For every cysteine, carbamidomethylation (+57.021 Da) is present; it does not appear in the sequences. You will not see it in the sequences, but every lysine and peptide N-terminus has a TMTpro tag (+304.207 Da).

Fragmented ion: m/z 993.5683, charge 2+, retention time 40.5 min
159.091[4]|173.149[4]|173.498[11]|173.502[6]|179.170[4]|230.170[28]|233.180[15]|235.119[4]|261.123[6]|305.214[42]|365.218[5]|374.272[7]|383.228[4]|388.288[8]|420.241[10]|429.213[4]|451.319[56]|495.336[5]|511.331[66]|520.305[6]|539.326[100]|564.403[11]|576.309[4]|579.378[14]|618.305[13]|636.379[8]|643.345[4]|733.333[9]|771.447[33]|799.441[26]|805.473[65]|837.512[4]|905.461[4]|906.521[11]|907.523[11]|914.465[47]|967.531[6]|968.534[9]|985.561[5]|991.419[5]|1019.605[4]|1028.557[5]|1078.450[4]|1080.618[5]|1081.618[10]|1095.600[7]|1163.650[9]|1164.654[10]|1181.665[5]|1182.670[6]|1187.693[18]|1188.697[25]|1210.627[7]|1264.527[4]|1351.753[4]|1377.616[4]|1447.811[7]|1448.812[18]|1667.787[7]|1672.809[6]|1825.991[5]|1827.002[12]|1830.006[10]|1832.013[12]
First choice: PHPYPALTPEQK
P(correct): 99%
Modifications: only the fixed ones; Elemental formula: C80[13C]14H146N18[15N]4O24; Error: -0.6 ppm; Intensity explained: 63%; Bonds covered: 8 of 11
Fragment ions: 235.12 -> int(HP); 261.12 -> int(PY); 305.21 -> whole tag; 374.27 -> a1; 383.23 -> int(PALT); 429.21 -> int(PYPA); 451.32 -> y1; 511.33 -> a2; 539.33 -> b2; 579.38 -> y2; 636.38 -> b3; 643.35 -> int(PYPALT); 771.45 -> a4; 799.44 -> b4; 805.47 -> y4; 906.52 -> y5; 907.52 -> y5 M+1; 967.53 -> b6; 1019.61 -> y6; 1080.62 -> b7; 1163.65 -> b8-H2O; 1164.65 -> b8-H2O M+1; 1181.67 -> b8; 1182.67 -> b8 M+1; 1187.69 -> y8; 1188.70 -> y8 M+1; 1447.81 -> y10

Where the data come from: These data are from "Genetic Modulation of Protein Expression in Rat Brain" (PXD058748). Species sampled: Rattus norvegicus. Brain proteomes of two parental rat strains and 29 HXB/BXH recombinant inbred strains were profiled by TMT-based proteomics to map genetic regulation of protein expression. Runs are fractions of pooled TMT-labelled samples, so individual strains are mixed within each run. Recorded for this sample: material: whole brain. The protease here was trypsin. The instrument in this experiment was Orbitrap Fusion; ions were fragmented by HCD.